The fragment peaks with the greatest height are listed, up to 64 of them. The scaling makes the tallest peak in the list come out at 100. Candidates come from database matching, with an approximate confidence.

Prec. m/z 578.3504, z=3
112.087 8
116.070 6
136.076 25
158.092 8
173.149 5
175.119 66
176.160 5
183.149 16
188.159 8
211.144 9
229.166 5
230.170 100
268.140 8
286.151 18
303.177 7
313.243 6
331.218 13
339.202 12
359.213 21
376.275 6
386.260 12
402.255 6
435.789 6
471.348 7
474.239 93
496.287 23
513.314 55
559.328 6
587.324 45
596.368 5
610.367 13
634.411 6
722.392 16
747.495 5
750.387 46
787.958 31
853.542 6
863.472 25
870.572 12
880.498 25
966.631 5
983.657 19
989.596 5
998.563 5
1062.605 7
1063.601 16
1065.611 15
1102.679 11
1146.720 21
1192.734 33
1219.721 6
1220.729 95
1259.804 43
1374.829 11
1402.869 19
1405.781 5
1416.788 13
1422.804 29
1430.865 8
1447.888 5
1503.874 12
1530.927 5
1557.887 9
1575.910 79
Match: [TMT6plex]-EDLYLK[TMT6plex]PIQR - 99%
Modifications: a TMT 6/10/11-plex tag on the N-terminus and a TMT 6/10/11-plex tag on K6; From protein: Elongation factor 2 (EEF2, P13639); Species: Homo sapiens; Residues whose order the peaks leave open: P7-I8
Peak annotations:
ion	m/z
y1	175.119
y2	303.177
y4	513.314
y5	870.572
y5++	435.789
y6	983.657
y7	1146.720
y8	1259.804
y9	1374.829
b1	359.213
b2	474.239
b3	587.324
b4	750.387
b5	863.472
b6	1220.729
b8	1430.865
y1-NH3	158.092
y2-NH3	286.151
y4-NH3	496.287
y5-NH3	853.542
y6-NH3	966.631
a1	331.218
a3	559.328
a4	722.392
a6	1192.734
a8	1402.869
internal PI-CO	183.149
internal PI	211.144
internal PIQ	339.202
internal LK[TMT6plex]	471.348
internal YLK[TMT6plex]	634.411
internal LYLK[TMT6plex]	747.495
R-NH3 immonium	112.087
Y immonium	136.076
cleaved tag	230.170

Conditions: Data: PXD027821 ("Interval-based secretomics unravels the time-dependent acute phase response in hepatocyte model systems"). organism=Homo sapiens. Sample conditions: material: secretome (cell culture supernatant). Peptides were generated by digestion with trypsin. MS used: Q Exactive.